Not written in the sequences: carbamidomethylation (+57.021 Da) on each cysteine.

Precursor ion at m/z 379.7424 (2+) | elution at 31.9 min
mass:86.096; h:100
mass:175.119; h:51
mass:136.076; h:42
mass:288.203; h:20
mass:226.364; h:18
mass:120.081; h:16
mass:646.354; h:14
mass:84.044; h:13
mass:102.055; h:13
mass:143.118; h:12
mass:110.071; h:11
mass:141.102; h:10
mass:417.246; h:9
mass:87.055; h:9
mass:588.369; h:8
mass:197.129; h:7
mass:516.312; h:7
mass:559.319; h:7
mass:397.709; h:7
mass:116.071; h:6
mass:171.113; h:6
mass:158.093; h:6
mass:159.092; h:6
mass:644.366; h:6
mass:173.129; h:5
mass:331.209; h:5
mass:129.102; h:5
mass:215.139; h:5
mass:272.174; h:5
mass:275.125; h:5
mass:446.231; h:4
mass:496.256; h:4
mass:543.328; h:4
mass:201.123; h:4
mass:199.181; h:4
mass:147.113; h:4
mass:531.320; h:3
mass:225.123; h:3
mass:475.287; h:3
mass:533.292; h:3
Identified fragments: imm E-H2O at 84.044, imm L/I at 86.096, imm E at 102.055, y1-H2O at 129.102, a2 at 143.118, y1 at 147.113, b2 at 171.113, y4 at 475.287, y5 at 588.369
Top hit: LGLEAKK
Reliability: about even, 50%
Close rivals: GLQLLSK - less likely, 5%; something else - about even, 45%
Measured neutral mass: 757.470 Da

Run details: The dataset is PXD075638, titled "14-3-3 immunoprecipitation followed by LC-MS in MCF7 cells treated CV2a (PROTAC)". organism=Homo sapiens. Conditions of this sample: strain: MCF7; material: cells; extract: pan-14-3-3 immunoprecipitation. Digestion was done with trypsin. For these measurements the instrument was Orbitrap Exploris 480 and fragmentation was done by HCD.